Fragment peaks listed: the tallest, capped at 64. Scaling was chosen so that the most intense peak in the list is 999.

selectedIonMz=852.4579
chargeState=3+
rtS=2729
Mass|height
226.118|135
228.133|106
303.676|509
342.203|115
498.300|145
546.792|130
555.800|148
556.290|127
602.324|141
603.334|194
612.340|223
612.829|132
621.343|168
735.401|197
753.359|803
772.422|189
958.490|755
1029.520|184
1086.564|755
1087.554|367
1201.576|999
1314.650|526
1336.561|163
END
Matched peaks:
228.133 → int(NI)
342.203 → int(IEV)
498.300 → b_4
555.800 → b_10-H2O++
556.290 → b_10-NH3++
602.324 → y_5
612.340 → b_11-H2O++
612.829 → b_11-NH3++
621.343 → b_11++
735.401 → b_13++
772.422 → y_7
958.490 → y_9
1029.520 → y_10
1086.564 → y_11
1201.576 → y_12
1314.650 → y_13
Sequence: RIEVGKENTTIIDGAGEAVNIEAR
Conf.: strong
Mods: none
Formula: C107H183N33O39
Monoisotopic mass: 2554.3351 Da
Precursor mass error: +6.6 ppm
Precursor neutral mass: 2554.352 Da
Residues whose order the peaks leave open: R1-V4, G5-I11, G16-E17, A18-V19, N20-R24

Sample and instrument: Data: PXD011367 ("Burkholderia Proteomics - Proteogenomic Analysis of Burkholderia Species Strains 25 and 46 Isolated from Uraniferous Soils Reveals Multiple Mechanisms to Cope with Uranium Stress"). The sample was obtained from Burkholderia sp. H5.7(2011). Conditions of this sample: strain: SRS-46; genome: SAMN08567954; material: cells; treatment: untreated (no uranium); dose: 0 µM uranium; time: 1 day; medium: 4 M medium with 0.04% yeast extract. The protease used was trypsin. Spectra from Q Exactive.